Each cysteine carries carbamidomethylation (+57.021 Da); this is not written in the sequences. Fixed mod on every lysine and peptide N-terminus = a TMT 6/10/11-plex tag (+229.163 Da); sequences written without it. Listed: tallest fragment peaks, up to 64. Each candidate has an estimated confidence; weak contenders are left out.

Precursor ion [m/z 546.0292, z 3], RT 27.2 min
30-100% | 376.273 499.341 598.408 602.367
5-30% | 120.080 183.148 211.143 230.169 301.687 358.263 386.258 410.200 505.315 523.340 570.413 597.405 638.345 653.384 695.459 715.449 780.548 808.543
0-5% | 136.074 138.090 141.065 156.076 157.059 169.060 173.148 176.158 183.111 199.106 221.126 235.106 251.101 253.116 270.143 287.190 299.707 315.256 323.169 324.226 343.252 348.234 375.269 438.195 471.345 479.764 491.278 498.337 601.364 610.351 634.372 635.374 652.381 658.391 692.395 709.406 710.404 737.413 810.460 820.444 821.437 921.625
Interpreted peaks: internal PI-CO 183.148, internal PI 211.143, intact tag 230.169, b1 287.190, y3++ 301.687, internal PIL 324.226, a2 358.263, y1 376.273, b2 386.258, a3 471.345, b3 499.341, y2 505.315, a4 570.413, b4 598.408, y3 602.367, b5 695.459, y4 715.449, a6 780.548, b6 808.543, b7 921.625
Call: GVLVPILLPEK (99%)
Mods: only the fixed ones
Intensity explained: 71%
Cleavages seen: 10 of 10
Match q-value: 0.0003

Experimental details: Proteins were cut into peptides with trypsin. The experiment used HCD for fragmentation.